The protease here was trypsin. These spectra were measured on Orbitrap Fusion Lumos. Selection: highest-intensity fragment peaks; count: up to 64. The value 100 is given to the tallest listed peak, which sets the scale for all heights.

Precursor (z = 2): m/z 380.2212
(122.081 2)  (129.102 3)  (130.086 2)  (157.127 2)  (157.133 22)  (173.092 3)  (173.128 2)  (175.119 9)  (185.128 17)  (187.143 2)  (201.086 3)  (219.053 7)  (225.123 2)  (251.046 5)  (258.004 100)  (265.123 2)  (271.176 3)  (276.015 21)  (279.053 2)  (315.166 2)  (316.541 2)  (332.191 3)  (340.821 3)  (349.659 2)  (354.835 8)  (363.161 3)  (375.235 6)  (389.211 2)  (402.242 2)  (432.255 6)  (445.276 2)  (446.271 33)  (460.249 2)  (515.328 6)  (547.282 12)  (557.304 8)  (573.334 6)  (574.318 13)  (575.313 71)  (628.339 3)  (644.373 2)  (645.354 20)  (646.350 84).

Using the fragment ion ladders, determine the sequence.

Precursor m/z = 380.2212, charge = 2+, neutral mass = 758.428 Da.

Beginning at water plus a proton (19.018), read the y ions from the C-terminus:
y1 175.119: +156.101 = R
y3 375.235: +200.116 = possibly L/I + S, or T + V (order not shown)
y4 446.271: +71.036 = A
y5 575.313: +129.042 = E
y6 646.350: +71.037 = A
Remainder from the last y ion to MH+: 113.09 = L/I

These singly charged ions give only part of the sequence: LAEA{200.116}R. Any L could be I.

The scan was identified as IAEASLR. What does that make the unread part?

- SL: calculated 200.116, observed 200.116
Its calculated mass is 758.429 Da, and the precursor gives 758.428.

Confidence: near certain, 98%
Explained peaks: 646.350 y6, 575.313 y5, 446.271 y4, 157.133 a2, 185.128 b2, 175.119 y1, 557.304 y5-H2O, 375.235 y3, 271.176 y2-NH3, 628.339 y6-H2O, 201.086 int AE, 173.092 int AE-CO, 315.166 y6-NH3²⁺